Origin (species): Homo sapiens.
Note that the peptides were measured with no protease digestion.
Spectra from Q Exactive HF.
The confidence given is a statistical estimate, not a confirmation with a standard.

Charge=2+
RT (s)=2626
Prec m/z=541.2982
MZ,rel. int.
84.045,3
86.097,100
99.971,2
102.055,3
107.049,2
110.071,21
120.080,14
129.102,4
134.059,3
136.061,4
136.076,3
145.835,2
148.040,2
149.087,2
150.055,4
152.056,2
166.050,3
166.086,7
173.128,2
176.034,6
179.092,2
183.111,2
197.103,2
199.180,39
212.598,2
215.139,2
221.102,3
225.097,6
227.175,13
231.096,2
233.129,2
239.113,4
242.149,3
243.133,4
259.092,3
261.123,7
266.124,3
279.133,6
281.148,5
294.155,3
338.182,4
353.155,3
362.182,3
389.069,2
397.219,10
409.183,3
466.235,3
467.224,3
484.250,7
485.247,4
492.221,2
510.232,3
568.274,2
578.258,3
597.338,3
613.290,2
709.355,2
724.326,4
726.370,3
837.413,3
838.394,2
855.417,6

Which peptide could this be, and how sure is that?
* LLEELSHQL (prob. 0.99)

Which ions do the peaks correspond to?
397.219 (y3), 484.250 (y4), 597.338 (y5), 726.370 (y6), 855.417 (y7), 227.175 (b2), 242.149 (y2-H2O), 243.133 (y2-NH3), 466.235 (y4-H2O), 467.224 (y4-NH3), 709.355 (y6-NH3), 837.413 (y7-H2O), 838.394 (y7-NH3), 199.180 (a2), 197.103 (int SH-CO), 225.097 (int SH), 231.096 (int EE-CO), 259.092 (int EE), 266.124 (int HQ), 338.182 (int LSH), 353.155 (int SHQ), 84.045 (E-H2O immonium), 86.097 (L/I immonium), 102.055 (E immonium), 110.071 (H immonium)

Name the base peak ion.
Ion: L/I immonium. m/z: 86.097. Corresponds to the immonium ion of leucine or isoleucine.